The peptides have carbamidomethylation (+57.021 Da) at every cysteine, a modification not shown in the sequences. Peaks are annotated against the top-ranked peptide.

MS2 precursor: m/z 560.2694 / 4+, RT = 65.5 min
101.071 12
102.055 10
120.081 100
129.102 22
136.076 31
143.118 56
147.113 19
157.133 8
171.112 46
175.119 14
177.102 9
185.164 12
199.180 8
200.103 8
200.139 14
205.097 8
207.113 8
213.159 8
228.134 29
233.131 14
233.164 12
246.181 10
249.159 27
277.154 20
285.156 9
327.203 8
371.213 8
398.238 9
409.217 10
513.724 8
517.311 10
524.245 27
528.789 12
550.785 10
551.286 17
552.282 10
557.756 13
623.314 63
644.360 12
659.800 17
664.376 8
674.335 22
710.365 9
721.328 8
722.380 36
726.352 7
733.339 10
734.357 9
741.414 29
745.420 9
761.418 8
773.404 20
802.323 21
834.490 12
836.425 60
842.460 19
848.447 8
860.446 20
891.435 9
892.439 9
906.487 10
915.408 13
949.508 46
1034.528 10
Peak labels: imm Q = 101.071, imm E = 102.055, imm F = 120.081, y1 = 175.119, y8-NH3++ = 513.724, y9++ = 557.756, y11++ = 659.800, b6 = 674.335, b13-NH3++ = 710.365, y12++ = 733.339, b7 = 773.404, y6 = 802.323, y7 = 915.408
Candidates, best first:
#1 KLTDSEVFGFAQINSEHCR (90%)
Modifications: only the fixed ones | Monoisotopic mass: 2237.0535 Da | Matched intensity: 23% | Bonds covered: 7 of 18 | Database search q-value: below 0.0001

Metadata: Enzymatic digestion was performed using trypsin. Fragmentation by HCD; spectra measured on Orbitrap Exploris 480.